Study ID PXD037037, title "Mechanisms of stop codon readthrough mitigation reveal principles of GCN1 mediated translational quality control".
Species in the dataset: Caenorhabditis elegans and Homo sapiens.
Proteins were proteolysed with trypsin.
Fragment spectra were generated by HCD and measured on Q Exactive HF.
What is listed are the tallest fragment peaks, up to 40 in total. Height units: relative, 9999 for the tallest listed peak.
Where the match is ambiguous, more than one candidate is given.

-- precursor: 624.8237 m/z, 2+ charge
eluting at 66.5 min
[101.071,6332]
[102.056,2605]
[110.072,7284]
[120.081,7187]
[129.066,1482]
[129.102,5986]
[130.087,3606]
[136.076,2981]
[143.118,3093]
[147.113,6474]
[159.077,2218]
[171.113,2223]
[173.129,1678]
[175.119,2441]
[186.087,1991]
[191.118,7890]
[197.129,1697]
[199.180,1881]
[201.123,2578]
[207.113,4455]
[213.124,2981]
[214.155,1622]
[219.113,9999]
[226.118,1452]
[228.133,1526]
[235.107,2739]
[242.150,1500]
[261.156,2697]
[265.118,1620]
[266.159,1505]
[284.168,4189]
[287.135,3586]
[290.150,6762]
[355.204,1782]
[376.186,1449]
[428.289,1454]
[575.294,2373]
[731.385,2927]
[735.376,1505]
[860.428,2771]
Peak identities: b2 = 219.11 | a2 = 191.12 | immonium H = 110.07 | immonium F = 120.08 | b3 = 290.15 | y1 = 147.11 | y1-H2O = 129.10 | int. YA-CO = 207.11 | y1-NH3 = 130.09 | int. AV-CO = 143.12 | immonium Y = 136.08 | y8 = 860.43 | int. YA = 235.11 | immonium E = 102.06 | y5 = 575.29 | int. AV = 171.11 | y2-H2O = 266.16
Call: AFAVEGVGYAHK
Confidence: 99%
Also possible: none
PTMs: none | Chemical formula: C58H85N15O16 | Theoretical neutral mass: 1247.6299 Da | Error: +2.4 ppm | Backbone bonds with an ion: 5 of 11 | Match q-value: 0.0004 | Protein match: Cytochrome b-c1 complex subunit 1, mitochondrial (ucr-1, P98080) | Observed mass: 1247.633 Da | Residues the ladder does not order: A1-F2, E5-V7, G8-H11